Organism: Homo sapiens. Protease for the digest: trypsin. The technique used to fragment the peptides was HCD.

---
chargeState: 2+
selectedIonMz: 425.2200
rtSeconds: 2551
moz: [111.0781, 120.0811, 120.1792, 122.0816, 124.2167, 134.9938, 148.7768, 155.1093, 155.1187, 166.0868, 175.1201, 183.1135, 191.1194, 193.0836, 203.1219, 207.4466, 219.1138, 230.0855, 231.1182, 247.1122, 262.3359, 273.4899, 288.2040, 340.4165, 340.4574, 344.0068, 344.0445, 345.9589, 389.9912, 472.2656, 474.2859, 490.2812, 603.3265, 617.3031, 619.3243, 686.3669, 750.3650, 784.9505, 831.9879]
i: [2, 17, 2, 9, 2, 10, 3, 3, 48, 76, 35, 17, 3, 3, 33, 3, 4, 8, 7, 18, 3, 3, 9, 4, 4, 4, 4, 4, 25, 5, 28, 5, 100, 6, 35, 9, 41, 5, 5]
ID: VM[+15.9949]EWLR, probability 99%
Modifications: oxidation on M2 | Molecular formula: C38H60N10O10S | Bond coverage: 5 of 5
Ions assigned: {"175.1201": "y1+", "183.1135": "b2-CH4SO+", "247.1122": "b2+", "288.2040": "y2+", "474.2859": "y3+", "603.3265": "y4+", "686.3669": "y5-CH4SO+", "750.3650": "y5+"}